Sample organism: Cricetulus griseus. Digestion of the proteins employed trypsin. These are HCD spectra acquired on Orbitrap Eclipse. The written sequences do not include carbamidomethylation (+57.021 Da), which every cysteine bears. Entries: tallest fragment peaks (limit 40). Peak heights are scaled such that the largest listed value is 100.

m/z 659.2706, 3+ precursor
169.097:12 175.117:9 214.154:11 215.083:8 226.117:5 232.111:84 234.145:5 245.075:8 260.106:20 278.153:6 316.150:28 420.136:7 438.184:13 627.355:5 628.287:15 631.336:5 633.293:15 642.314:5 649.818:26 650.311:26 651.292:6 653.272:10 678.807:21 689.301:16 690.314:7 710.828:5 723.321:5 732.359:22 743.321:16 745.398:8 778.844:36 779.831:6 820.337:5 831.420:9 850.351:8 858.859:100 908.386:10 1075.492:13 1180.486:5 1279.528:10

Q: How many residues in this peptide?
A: It contains 16 residues.

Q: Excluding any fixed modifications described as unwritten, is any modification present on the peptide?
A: No modifications to list.

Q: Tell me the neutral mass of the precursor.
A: Subtract 1.00728 from the m/z and multiply the result by 3: 1974.790 Da.

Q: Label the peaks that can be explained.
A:
278.153	y2
438.184	y3
723.321	y6
678.807	y11(2+)
743.321	y12(2+)
778.844	y13(2+)
858.859	y14(2+)
908.386	y15(2+)
260.106	b2
420.136	b3
850.351	y14-NH3(2+)
232.111	a2
653.272	precursor-H2O(3+)

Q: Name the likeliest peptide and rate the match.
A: CVCAEGYRQEEGVCMK
Assignment confidence: 99%

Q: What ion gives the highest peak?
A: The annotation at m/z 858.859 is y14(2+), which stands for the last 14 residues (CAEGYRQEEGVCMK), charge 2+.

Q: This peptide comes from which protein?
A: protein disulfide-isomerase (Creld1, G3GX32), residues 330 to 345.

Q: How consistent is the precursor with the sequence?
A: Theoretical m/z 659.2758; mass error -7.9 ppm.

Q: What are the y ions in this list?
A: y2, y3, y6, y11, y12, y13, y14 and y15.